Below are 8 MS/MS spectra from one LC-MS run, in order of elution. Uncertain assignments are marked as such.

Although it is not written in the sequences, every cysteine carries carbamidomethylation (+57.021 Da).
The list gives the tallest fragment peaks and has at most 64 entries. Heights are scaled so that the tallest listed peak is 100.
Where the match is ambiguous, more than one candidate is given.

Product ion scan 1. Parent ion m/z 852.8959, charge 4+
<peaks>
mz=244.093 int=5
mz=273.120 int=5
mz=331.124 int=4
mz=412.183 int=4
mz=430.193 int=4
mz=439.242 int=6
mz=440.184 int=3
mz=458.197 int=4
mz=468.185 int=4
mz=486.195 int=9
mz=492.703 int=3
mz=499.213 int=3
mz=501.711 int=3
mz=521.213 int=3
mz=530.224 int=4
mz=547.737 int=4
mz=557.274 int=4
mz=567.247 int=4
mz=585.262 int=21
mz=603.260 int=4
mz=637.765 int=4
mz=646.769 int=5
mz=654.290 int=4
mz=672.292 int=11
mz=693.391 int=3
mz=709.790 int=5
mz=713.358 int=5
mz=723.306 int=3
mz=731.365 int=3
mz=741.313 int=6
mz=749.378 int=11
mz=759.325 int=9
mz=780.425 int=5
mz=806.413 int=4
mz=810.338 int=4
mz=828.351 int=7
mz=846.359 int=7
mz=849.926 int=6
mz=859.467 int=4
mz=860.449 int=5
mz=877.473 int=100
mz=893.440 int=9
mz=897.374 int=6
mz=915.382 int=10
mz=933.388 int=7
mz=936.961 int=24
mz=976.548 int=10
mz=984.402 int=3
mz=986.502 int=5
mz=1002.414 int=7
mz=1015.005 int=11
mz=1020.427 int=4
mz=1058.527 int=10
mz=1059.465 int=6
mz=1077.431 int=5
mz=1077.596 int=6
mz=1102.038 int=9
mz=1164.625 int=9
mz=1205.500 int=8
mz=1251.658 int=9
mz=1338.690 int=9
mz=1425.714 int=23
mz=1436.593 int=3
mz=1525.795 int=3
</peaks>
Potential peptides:
* SSSSHVSSSSSGQSSGVSSSSVSSSSTVPSSTTTRK isolated at M+1: secure
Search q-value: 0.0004
Assignments:
<peaks>
mz=244.093 int=5 b3-H2O
mz=273.120 int=5 internal SGQ
mz=331.124 int=4 b4-H2O
mz=412.183 int=4 none
mz=430.193 int=4 none
mz=439.242 int=6 y8^2
mz=440.184 int=3 none
mz=458.197 int=4 b10-H2O^2
mz=468.185 int=4 b5-H2O
mz=486.195 int=9 b5
mz=492.703 int=3 none
mz=499.213 int=3 none
mz=501.711 int=3 b11-H2O^2
mz=521.213 int=3 none
mz=530.224 int=4 b12-H2O^2
mz=547.737 int=4 none
mz=557.274 int=4 none
mz=567.247 int=4 b6-H2O
mz=585.262 int=21 b6
mz=603.260 int=4 b13^2
mz=637.765 int=4 b14-H2O^2
mz=646.769 int=5 b14^2
mz=654.290 int=4 b7-H2O
mz=672.292 int=11 b7
mz=693.391 int=3 y6
mz=709.790 int=5 b16-H2O^2
mz=713.358 int=5 y14^2
mz=723.306 int=3 none
mz=731.365 int=3 none
mz=741.313 int=6 b8-H2O
mz=749.378 int=11 none
mz=759.325 int=9 b8
mz=780.425 int=5 y7
mz=806.413 int=4 y16^2
mz=810.338 int=4 none
mz=828.351 int=7 b9-H2O
mz=846.359 int=7 b9
mz=849.926 int=6 y17^2
mz=859.467 int=4 y8-H2O
mz=860.449 int=5 y8-NH3
mz=877.473 int=100 y8
mz=893.440 int=9 y18^2
mz=897.374 int=6 none
mz=915.382 int=10 b10-H2O
mz=933.388 int=7 b10
mz=936.961 int=24 y19^2
mz=976.548 int=10 y9
mz=984.402 int=3 none
mz=986.502 int=5 y20^2
mz=1002.414 int=7 b11-H2O
mz=1015.005 int=11 y21^2
mz=1020.427 int=4 b11
mz=1058.527 int=10 y22^2
mz=1059.465 int=6 none
mz=1077.431 int=5 b12
mz=1077.596 int=6 y10
mz=1102.038 int=9 y23^2
mz=1164.625 int=9 y11
mz=1205.500 int=8 b13
mz=1251.658 int=9 y12
mz=1338.690 int=9 y13
mz=1425.714 int=23 y14
mz=1436.593 int=3 b16
mz=1525.795 int=3 none
</peaks>

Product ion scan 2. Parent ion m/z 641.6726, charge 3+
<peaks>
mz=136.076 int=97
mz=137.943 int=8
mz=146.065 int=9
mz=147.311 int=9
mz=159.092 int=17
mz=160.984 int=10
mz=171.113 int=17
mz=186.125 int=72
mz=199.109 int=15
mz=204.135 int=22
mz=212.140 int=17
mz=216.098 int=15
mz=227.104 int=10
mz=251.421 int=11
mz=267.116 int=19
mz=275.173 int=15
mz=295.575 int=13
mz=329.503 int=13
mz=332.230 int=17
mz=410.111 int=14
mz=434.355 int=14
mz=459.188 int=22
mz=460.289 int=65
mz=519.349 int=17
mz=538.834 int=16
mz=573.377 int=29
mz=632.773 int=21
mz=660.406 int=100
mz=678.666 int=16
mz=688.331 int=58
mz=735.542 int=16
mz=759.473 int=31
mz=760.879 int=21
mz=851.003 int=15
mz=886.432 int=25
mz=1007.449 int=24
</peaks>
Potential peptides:
* TKSQGGEPTYNVSIGKAGK isolated at M+1: probable
* TKSQGGEPTYNVTVGKAGK isolated at M+1: outside chance
The fragments do not clearly separate these candidates.
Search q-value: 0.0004
Assignments (top candidate):
<peaks>
mz=136.076 int=97 immonium Y
mz=137.943 int=8 none
mz=146.065 int=9 none
mz=147.311 int=9 none
mz=159.092 int=17 b3^2
mz=160.984 int=10 none
mz=171.113 int=17 internal IG
mz=186.125 int=72 y2-H2O
mz=199.109 int=15 internal PT
mz=204.135 int=22 y2
mz=212.140 int=17 b2-H2O
mz=216.098 int=15 internal SQ
mz=227.104 int=10 internal EP
mz=251.421 int=11 none
mz=267.116 int=19 none
mz=275.173 int=15 y3
mz=295.575 int=13 none
mz=329.503 int=13 none
mz=332.230 int=17 none
mz=410.111 int=14 none
mz=434.355 int=14 none
mz=459.188 int=22 none
mz=460.289 int=65 y5
mz=519.349 int=17 none
mz=538.834 int=16 none
mz=573.377 int=29 y6
mz=632.773 int=21 none
mz=660.406 int=100 y7
mz=678.666 int=16 none
mz=688.331 int=58 b7
mz=735.542 int=16 none
mz=759.473 int=31 y8
mz=760.879 int=21 none
mz=851.003 int=15 none
mz=886.432 int=25 b9
mz=1007.449 int=24 none
</peaks>

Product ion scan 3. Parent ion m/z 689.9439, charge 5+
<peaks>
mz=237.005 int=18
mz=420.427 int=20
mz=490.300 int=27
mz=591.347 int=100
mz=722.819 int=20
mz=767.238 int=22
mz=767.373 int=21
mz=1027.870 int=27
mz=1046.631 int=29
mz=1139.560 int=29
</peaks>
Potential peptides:
* LKSEDLAEGVDVHTERHSSTSTDGSTITTITR isolated at M+2: uncertain
Assignments:
<peaks>
mz=237.005 int=18 none
mz=420.427 int=20 none
mz=490.300 int=27 y4
mz=591.347 int=100 y5
mz=722.819 int=20 none
mz=767.238 int=22 none
mz=767.373 int=21 none
mz=1027.870 int=27 none
mz=1046.631 int=29 none
mz=1139.560 int=29 b11-H2O
</peaks>

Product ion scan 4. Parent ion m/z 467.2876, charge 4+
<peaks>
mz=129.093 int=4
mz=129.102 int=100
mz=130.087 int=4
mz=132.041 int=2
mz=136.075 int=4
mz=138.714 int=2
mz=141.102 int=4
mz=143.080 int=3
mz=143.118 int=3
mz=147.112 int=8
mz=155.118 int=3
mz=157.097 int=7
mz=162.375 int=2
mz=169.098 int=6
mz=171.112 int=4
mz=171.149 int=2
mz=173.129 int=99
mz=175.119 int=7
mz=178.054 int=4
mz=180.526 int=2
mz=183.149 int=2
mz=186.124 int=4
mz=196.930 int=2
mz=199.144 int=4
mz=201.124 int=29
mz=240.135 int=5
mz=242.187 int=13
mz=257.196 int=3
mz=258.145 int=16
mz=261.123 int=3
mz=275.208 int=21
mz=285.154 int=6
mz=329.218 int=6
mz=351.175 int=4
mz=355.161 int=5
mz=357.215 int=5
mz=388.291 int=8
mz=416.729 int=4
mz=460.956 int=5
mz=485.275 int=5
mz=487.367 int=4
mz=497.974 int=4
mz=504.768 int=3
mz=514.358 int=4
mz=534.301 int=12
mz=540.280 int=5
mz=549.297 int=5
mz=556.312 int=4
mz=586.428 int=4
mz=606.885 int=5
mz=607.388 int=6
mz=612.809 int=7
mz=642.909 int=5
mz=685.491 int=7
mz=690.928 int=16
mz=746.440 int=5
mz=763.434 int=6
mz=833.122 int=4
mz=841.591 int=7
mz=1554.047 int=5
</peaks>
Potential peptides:
* TVGVQPAADGKGVVVVLKK isolated at M+1: secure
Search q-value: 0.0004
Assignments:
<peaks>
mz=129.093 int=4 none
mz=129.102 int=100 y1-H2O
mz=130.087 int=4 y1-NH3
mz=132.041 int=2 none
mz=136.075 int=4 none
mz=138.714 int=2 none
mz=141.102 int=4 internal PA-CO
mz=143.080 int=3 internal AA
mz=143.118 int=3 none
mz=147.112 int=8 y1
mz=155.118 int=3 none
mz=157.097 int=7 internal VG
mz=162.375 int=2 none
mz=169.098 int=6 internal PA
mz=171.112 int=4 none
mz=171.149 int=2 internal VV-CO
mz=173.129 int=99 a2
mz=175.119 int=7 none
mz=178.054 int=4 none
mz=180.526 int=2 none
mz=183.149 int=2 none
mz=186.124 int=4 internal GK
mz=196.930 int=2 none
mz=199.144 int=4 internal VV
mz=201.124 int=29 b2
mz=240.135 int=5 b3-H2O
mz=242.187 int=13 internal LK
mz=257.196 int=3 y2-H2O
mz=258.145 int=16 b3
mz=261.123 int=3 none
mz=275.208 int=21 y2
mz=285.154 int=6 internal GVQ
mz=329.218 int=6 a4
mz=351.175 int=4 none
mz=355.161 int=5 internal PAAD
mz=357.215 int=5 b4
mz=388.291 int=8 y3
mz=416.729 int=4 none
mz=460.956 int=5 y14^3
mz=485.275 int=5 b5
mz=487.367 int=4 y4
mz=497.974 int=4 none
mz=504.768 int=3 none
mz=514.358 int=4 none
mz=534.301 int=12 none
mz=540.280 int=5 internal PAADGK
mz=549.297 int=5 none
mz=556.312 int=4 none
mz=586.428 int=4 y5
mz=606.885 int=5 y12^2
mz=607.388 int=6 y12^2+i
mz=612.809 int=7 none
mz=642.909 int=5 none
mz=685.491 int=7 y6
mz=690.928 int=16 y14^2
mz=746.440 int=5 y15-NH3^2
mz=763.434 int=6 none
mz=833.122 int=4 none
mz=841.591 int=7 y8
mz=1554.047 int=5 none
</peaks>

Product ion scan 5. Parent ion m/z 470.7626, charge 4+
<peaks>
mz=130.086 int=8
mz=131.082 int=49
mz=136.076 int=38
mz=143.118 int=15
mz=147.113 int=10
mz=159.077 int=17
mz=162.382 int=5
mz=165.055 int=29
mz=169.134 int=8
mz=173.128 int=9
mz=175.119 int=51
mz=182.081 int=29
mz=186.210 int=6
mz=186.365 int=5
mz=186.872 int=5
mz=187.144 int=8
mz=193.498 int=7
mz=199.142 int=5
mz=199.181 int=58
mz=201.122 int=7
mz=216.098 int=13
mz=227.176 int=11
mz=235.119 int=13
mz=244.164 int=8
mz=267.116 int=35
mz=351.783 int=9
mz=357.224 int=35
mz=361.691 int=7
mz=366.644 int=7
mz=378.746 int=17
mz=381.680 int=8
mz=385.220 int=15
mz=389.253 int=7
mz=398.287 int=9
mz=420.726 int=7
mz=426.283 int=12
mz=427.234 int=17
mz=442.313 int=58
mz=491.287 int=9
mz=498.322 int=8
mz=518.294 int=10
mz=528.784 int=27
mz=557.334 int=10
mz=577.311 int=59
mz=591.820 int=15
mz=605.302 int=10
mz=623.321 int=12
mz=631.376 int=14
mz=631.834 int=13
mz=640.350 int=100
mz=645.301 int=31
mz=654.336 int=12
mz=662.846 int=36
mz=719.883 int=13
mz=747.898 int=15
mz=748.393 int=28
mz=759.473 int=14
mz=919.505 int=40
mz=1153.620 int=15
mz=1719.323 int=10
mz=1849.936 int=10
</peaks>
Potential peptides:
* LLSAGLGNPHCKLETLR isolated at M+1: secure
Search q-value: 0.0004
Assignments:
<peaks>
mz=130.086 int=8 none
mz=131.082 int=49 none
mz=136.076 int=38 none
mz=143.118 int=15 none
mz=147.113 int=10 none
mz=159.077 int=17 none
mz=162.382 int=5 none
mz=165.055 int=29 none
mz=169.134 int=8 none
mz=173.128 int=9 none
mz=175.119 int=51 y1
mz=182.081 int=29 none
mz=186.210 int=6 none
mz=186.365 int=5 none
mz=186.872 int=5 none
mz=187.144 int=8 none
mz=193.498 int=7 none
mz=199.142 int=5 none
mz=199.181 int=58 a2
mz=201.122 int=7 none
mz=216.098 int=13 internal SAG
mz=227.176 int=11 b2
mz=235.119 int=13 none
mz=244.164 int=8 none
mz=267.116 int=35 none
mz=351.783 int=9 none
mz=357.224 int=35 none
mz=361.691 int=7 none
mz=366.644 int=7 none
mz=378.746 int=17 none
mz=381.680 int=8 none
mz=385.220 int=15 none
mz=389.253 int=7 y3
mz=398.287 int=9 none
mz=420.726 int=7 none
mz=426.283 int=12 none
mz=427.234 int=17 none
mz=442.313 int=58 none
mz=491.287 int=9 none
mz=498.322 int=8 none
mz=518.294 int=10 y4
mz=528.784 int=27 y8^2
mz=557.334 int=10 none
mz=577.311 int=59 y9^2
mz=591.820 int=15 none
mz=605.302 int=10 none
mz=623.321 int=12 none
mz=631.376 int=14 y5
mz=631.834 int=13 none
mz=640.350 int=100 none
mz=645.301 int=31 none
mz=654.336 int=12 y11-NH3^2
mz=662.846 int=36 y11^2
mz=719.883 int=13 none
mz=747.898 int=15 y13^2
mz=748.393 int=28 y13^2+i
mz=759.473 int=14 y6
mz=919.505 int=40 y7
mz=1153.620 int=15 y9
mz=1719.323 int=10 none
mz=1849.936 int=10 none
</peaks>

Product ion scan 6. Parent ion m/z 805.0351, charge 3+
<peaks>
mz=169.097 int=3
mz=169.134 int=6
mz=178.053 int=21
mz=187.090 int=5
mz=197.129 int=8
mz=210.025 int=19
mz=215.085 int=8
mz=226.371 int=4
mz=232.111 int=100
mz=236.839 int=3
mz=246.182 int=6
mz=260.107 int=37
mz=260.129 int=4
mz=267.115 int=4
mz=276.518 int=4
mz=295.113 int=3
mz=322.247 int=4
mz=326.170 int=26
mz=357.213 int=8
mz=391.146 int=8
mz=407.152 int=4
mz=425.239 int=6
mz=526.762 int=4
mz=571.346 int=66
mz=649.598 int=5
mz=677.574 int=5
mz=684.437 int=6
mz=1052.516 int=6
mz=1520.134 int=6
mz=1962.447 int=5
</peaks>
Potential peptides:
* CVMYTCDKTYDQYIPVEVK isolated at M+1: probable
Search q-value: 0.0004
Assignments:
<peaks>
mz=169.097 int=3 none
mz=169.134 int=6 internal PV-CO
mz=178.053 int=21 none
mz=187.090 int=5 none
mz=197.129 int=8 internal PV
mz=210.025 int=19 none
mz=215.085 int=8 none
mz=226.371 int=4 none
mz=232.111 int=100 a2
mz=236.839 int=3 none
mz=246.182 int=6 y2
mz=260.107 int=37 b2
mz=260.129 int=4 none
mz=267.115 int=4 internal MY-CO
mz=276.518 int=4 none
mz=295.113 int=3 internal MY
mz=322.247 int=4 none
mz=326.170 int=26 internal PVE
mz=357.213 int=8 y3-H2O
mz=391.146 int=8 b3
mz=407.152 int=4 none
mz=425.239 int=6 internal PVEV
mz=526.762 int=4 none
mz=571.346 int=66 y5
mz=649.598 int=5 none
mz=677.574 int=5 none
mz=684.437 int=6 none
mz=1052.516 int=6 none
mz=1520.134 int=6 none
mz=1962.447 int=5 none
</peaks>

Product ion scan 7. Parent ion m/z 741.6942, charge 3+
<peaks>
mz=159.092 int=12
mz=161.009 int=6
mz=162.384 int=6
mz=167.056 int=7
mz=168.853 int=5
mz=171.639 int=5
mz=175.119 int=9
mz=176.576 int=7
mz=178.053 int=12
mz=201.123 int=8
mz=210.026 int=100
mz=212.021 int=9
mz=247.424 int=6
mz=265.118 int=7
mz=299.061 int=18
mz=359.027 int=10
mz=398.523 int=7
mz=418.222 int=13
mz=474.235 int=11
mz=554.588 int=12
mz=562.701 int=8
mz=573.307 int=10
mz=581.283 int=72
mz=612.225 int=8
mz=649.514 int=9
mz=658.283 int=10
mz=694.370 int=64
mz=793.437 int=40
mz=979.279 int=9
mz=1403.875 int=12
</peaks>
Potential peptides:
* EYKAVFQEDGNFVIYGWR isolated at M+2: favoured
* EYKAVFQEDGN(+0.98)FVIYGWR isolated at M+1: outside chance
The extra dalton could be deamidation or an isotope peak.
Assignments (top candidate):
<peaks>
mz=159.092 int=12 immonium W
mz=161.009 int=6 none
mz=162.384 int=6 none
mz=167.056 int=7 none
mz=168.853 int=5 none
mz=171.639 int=5 none
mz=175.119 int=9 y1
mz=176.576 int=7 none
mz=178.053 int=12 none
mz=201.123 int=8 none
mz=210.026 int=100 none
mz=212.021 int=9 none
mz=247.424 int=6 none
mz=265.118 int=7 a2
mz=299.061 int=18 none
mz=359.027 int=10 none
mz=398.523 int=7 none
mz=418.222 int=13 y3
mz=474.235 int=11 b4-H2O
mz=554.588 int=12 none
mz=562.701 int=8 none
mz=573.307 int=10 b5-H2O
mz=581.283 int=72 y4
mz=612.225 int=8 none
mz=649.514 int=9 none
mz=658.283 int=10 none
mz=694.370 int=64 y5
mz=793.437 int=40 y6
mz=979.279 int=9 none
mz=1403.875 int=12 none
</peaks>

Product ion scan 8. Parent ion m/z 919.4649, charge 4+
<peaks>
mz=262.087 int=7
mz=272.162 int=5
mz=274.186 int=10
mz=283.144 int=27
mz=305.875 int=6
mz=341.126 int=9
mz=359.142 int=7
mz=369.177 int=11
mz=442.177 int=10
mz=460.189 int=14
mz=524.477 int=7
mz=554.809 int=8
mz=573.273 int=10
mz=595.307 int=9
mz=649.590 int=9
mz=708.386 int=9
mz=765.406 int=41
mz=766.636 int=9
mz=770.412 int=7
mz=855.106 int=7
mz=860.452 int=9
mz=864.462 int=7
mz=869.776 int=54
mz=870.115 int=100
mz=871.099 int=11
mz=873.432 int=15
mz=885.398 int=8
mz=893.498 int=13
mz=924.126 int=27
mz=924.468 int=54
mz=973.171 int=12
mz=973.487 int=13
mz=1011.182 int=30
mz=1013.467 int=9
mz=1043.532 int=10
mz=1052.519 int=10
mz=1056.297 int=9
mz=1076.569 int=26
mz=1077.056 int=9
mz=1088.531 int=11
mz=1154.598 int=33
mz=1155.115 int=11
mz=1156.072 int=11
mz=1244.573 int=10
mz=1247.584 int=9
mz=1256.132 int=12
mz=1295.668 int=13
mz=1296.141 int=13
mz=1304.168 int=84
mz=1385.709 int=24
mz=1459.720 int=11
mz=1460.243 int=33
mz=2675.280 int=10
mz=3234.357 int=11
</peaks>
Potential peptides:
* AIPTCTLFYPSDGVSTERSVELAANTKGICFLR isolated at M+1: probable
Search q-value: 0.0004
Assignments:
<peaks>
mz=262.087 int=7 none
mz=272.162 int=5 none
mz=274.186 int=10 none
mz=283.144 int=27 none
mz=305.875 int=6 none
mz=341.126 int=9 internal PTC-H2O
mz=359.142 int=7 internal PTC
mz=369.177 int=11 none
mz=442.177 int=10 none
mz=460.189 int=14 internal PTCT
mz=524.477 int=7 none
mz=554.809 int=8 y9^2
mz=573.273 int=10 internal PTCTL
mz=595.307 int=9 y4
mz=649.590 int=9 none
mz=708.386 int=9 y5
mz=765.406 int=41 y6
mz=766.636 int=9 none
mz=770.412 int=7 none
mz=855.106 int=7 none
mz=860.452 int=9 none
mz=864.462 int=7 none
mz=869.776 int=54 y24^3
mz=870.115 int=100 y24^3+i
mz=871.099 int=11 none
mz=873.432 int=15 none
mz=885.398 int=8 none
mz=893.498 int=13 y7
mz=924.126 int=27 y25^3
mz=924.468 int=54 y25^3+i
mz=973.171 int=12 y26^3
mz=973.487 int=13 none
mz=1011.182 int=30 none
mz=1013.467 int=9 none
mz=1043.532 int=10 none
mz=1052.519 int=10 none
mz=1056.297 int=9 none
mz=1076.569 int=26 y19^2
mz=1077.056 int=9 none
mz=1088.531 int=11 none
mz=1154.598 int=33 y21^2
mz=1155.115 int=11 none
mz=1156.072 int=11 b21^2
mz=1244.573 int=10 none
mz=1247.584 int=9 none
mz=1256.132 int=12 none
mz=1295.668 int=13 y24-NH3^2
mz=1296.141 int=13 none
mz=1304.168 int=84 y24^2
mz=1385.709 int=24 y25^2
mz=1459.720 int=11 none
mz=1460.243 int=33 none
mz=2675.280 int=10 none
mz=3234.357 int=11 none
</peaks>

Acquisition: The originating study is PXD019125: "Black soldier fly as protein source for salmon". The sample analysed here came from Salmo salar. Enzyme: trypsin. Spectra were acquired by HCD fragmentation; the instrument was Q Exactive.